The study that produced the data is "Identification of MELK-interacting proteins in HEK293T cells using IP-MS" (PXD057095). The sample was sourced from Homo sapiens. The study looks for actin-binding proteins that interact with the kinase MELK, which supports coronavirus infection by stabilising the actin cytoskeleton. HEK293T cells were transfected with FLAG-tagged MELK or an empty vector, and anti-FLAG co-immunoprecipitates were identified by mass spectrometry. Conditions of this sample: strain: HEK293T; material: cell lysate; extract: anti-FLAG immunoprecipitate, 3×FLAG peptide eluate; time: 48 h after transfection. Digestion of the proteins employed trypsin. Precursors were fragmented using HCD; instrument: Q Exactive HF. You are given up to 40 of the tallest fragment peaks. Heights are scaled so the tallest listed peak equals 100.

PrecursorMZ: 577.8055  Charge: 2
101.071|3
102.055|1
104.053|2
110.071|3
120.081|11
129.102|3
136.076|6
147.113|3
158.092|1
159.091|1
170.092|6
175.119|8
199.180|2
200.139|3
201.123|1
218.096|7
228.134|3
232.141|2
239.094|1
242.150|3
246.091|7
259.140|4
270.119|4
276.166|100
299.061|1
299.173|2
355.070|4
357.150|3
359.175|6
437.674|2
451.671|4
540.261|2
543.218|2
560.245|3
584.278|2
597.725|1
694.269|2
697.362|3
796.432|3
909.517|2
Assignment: NMLVLNLSHN
Estimated probability: 99%
Molecular formula: C49H83N15O15S
Monoisotopic mass: 1153.5914 Da
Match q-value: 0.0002
Protein: Protein flightless-1 homolog (FLII, Q13045)
Location: 128-137
Precursor neutral mass: 1153.596 Da
Interpreted peaks:
246.09 b2
218.10 a2
359.18 b3
270.12 y2
697.36 y6
110.07 H immonium
357.15 y3
796.43 y7
909.52 y8
584.28 y5
104.05 M immonium